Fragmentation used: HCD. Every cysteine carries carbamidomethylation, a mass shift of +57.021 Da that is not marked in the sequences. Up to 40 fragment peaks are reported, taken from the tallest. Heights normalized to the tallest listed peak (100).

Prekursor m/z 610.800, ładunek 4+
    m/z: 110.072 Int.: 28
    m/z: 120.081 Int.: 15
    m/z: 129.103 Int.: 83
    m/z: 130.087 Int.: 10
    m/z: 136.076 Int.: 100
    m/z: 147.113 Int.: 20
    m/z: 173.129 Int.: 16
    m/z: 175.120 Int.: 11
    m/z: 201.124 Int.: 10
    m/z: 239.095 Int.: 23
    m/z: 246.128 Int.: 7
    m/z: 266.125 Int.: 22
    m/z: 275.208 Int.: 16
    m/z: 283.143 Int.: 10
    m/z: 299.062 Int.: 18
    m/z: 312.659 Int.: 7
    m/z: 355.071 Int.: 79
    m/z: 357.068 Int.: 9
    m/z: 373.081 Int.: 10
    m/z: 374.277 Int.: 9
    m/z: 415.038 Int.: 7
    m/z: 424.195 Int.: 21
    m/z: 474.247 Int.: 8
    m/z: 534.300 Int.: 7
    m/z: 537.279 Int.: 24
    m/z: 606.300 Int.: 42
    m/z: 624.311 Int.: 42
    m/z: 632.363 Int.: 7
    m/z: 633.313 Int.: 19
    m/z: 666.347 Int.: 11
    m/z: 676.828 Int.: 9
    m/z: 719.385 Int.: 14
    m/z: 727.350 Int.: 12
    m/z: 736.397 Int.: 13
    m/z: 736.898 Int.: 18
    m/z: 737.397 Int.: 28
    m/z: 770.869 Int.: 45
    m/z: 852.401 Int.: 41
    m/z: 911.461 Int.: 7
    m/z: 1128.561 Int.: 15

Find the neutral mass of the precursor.
2439.171 Da [(m/z − 1.00728) × 4].

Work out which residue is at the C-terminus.
The residue is lysine (K).

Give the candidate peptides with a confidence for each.
HQTGLSLYSTSHGFYEEEVKK - 99%

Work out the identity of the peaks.
immonium H 110.072
immonium F 120.081
y1-H2O 129.103
y1-NH3 130.087
immonium Y 136.076
y1 147.113
int. LS-CO 173.129
int. LS 201.124
b2 266.125
y2 275.208
b6++ 312.659
y3 374.277
b4 424.195
b5 537.279
y15+++ 606.300
b6 624.311
y5 632.363
y10++ 633.313
y11++ 676.828
b7-H2O 719.385
y12++ 727.350
b7 737.397
y13++ 770.869
y14++ 852.401
y9 1128.561

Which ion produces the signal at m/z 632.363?
Peak at m/z 632.363, assigned y5: the last 5 residues (EEVKK), charge 1+.